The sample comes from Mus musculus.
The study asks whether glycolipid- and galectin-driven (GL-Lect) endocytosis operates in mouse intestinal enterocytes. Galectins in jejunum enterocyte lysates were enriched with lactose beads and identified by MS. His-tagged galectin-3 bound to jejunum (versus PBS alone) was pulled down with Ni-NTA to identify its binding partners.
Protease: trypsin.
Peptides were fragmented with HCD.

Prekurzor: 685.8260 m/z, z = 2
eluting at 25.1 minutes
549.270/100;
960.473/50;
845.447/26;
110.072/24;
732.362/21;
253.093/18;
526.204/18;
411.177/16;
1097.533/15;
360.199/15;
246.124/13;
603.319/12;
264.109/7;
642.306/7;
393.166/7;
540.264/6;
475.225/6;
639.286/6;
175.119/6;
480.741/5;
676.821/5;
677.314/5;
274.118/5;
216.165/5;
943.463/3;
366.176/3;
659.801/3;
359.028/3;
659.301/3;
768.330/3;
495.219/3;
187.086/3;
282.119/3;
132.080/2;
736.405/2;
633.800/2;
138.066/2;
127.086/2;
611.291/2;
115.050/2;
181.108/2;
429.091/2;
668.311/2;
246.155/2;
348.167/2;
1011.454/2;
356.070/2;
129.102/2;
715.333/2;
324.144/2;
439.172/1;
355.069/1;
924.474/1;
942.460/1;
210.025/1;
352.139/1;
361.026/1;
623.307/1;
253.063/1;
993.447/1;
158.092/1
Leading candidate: SWHDIEKDNAR (secure, 99%)
Mods: none; Calculated monoisotopic mass: 1369.6375 Da; Precursor mass error: -0.0 ppm; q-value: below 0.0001; Organism: Mus musculus; Order not shown by the fragments: none
What each peak is: y1 (175.119), y2 (246.155), y3 (360.199), y4 (475.225), y5 (603.319), y6 (732.362), y7 (845.447), y8 (960.473), y8(2+) (480.741), y9 (1097.533), y9(2+) (549.270), y10(2+) (642.306), b2 (274.118), b3 (411.177), b4 (526.204), b5 (639.286), b6 (768.330), b8 (1011.454), y1-17 (158.092), y6-17 (715.333), y8-18 (942.460), y9-18(2+) (540.264), y10-17(2+) (633.800), b3-18 (393.166), b8-18 (993.447), a2 (246.124), a5 (611.291), precursor-18(2+) (676.821), precursor-17(2+) (677.314), int HD (253.093), int WH (324.144), int HDI (366.176), int WHD (439.172), int HDIE (495.219), immonium H (110.072)